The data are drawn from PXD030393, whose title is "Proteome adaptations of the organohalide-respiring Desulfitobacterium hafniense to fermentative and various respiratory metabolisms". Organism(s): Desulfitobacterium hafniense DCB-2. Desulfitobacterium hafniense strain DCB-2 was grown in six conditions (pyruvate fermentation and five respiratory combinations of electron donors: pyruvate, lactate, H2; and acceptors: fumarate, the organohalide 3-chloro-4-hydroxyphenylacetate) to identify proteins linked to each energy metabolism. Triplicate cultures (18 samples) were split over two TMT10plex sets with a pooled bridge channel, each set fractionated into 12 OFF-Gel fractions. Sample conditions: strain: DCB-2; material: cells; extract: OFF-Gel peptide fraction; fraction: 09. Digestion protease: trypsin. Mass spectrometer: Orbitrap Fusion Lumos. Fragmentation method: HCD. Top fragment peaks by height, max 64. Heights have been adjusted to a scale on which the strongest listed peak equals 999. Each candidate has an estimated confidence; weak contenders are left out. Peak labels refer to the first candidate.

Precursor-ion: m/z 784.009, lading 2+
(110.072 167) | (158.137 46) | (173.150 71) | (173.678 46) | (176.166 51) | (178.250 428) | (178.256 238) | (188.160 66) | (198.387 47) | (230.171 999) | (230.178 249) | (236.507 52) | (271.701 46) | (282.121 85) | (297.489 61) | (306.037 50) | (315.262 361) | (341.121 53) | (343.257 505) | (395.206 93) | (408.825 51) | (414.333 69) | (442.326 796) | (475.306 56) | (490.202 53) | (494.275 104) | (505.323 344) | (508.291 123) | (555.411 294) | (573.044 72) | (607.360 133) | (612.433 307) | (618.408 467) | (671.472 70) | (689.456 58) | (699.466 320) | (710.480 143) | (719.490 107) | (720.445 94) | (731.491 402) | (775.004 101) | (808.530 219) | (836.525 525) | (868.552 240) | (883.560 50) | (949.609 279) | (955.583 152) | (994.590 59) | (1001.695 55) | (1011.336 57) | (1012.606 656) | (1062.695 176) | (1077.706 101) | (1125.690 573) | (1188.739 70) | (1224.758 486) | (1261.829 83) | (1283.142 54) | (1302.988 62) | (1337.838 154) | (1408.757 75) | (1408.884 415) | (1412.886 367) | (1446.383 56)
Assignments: [(230.17, "cleaved tag"), (442.33, "b2"), (1012.61, "y7"), (1125.69, "y8"), (836.53, "b6"), (343.26, "b1"), (1224.76, "y9"), (618.41, "y3"), (731.49, "y4"), (315.26, "a1"), (505.32, "y2"), (699.47, "b5"), (612.43, "b4"), (555.41, "b3"), (949.61, "b7"), (868.55, "y5"), (808.53, "a6"), (1062.70, "b8"), (110.07, "immonium H"), (955.58, "y6"), (710.48, "b9(2+)"), (775.00, "precursor-H2O(2+)"), (395.21, "int IGSH"), (282.12, "int GSH"), (671.47, "a5"), (414.33, "a2"), (994.59, "y7-H2O"), (475.31, "b7(2+)")]
Possible sequences:
1. [TMT6plex]-IVIGSHILK[TMT6plex]E (confidence 0.99)
PTMs: a TMT 6/10/11-plex tag on the N-terminus and a TMT 6/10/11-plex tag on K9
Molecular formula: C67[13C]8H129N15[15N]2O18
Calculated mass: 1565.9911 Da
Explained intensity: 70%
Bond coverage: 9 of 9
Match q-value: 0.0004
Taxon: Desulfitobacterium hafniense
Neutral mass: 1566.003 Da